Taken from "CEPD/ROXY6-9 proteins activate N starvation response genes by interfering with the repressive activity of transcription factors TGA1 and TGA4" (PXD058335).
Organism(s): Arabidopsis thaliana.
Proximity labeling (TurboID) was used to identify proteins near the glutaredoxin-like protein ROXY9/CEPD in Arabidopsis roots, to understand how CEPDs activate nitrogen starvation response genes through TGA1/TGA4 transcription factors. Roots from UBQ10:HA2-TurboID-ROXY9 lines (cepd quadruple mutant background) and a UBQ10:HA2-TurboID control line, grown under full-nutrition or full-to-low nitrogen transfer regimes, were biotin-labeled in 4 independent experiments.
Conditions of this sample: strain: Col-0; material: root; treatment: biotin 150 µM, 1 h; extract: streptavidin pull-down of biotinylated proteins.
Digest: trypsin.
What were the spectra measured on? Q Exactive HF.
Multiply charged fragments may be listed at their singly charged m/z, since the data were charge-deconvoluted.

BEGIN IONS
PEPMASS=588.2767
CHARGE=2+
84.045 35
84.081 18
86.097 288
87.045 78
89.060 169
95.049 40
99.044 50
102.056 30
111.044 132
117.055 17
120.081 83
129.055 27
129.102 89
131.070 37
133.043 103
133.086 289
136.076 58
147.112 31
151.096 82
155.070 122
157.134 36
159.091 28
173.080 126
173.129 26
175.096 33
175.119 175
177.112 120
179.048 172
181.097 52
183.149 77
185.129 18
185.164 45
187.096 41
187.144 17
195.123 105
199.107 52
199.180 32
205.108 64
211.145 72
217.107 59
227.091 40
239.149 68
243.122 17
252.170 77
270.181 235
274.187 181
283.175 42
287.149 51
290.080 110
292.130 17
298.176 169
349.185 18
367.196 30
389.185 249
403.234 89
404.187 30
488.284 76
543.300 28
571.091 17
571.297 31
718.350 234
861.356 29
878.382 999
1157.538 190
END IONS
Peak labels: 175.119 = y1 +R | 274.187 = y2 +V | 718.350 = y5 +EWE | 878.382 = y6 +C(+57.02) | 199.107 = b2 +(+27.99)-LG | 298.176 = b3 +V | 571.297 = y4-H2O | 861.356 = y6-NH3 | 181.097 = b2-H2O | 270.181 = a3 | 290.080 = int C(+57.02)E | 84.045 = imm(E-H2O) | 86.097 = imm(L/I) | 102.056 = imm(E) | 133.043 = imm(C(cam)) | 159.091 = imm(W)
Candidates, best first: {"(+27.99)-LGVC(+57.02)EWEVR": "90%"}
Elemental formula: C51H78N14O16S | Monoisotopic mass: 1174.5441 Da | Precursor mass error: -4.5 ppm | Share of listed intensity explained: 45% | Cleavages seen: 5 of 8 | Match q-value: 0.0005 | Neutral mass: 1174.539 Da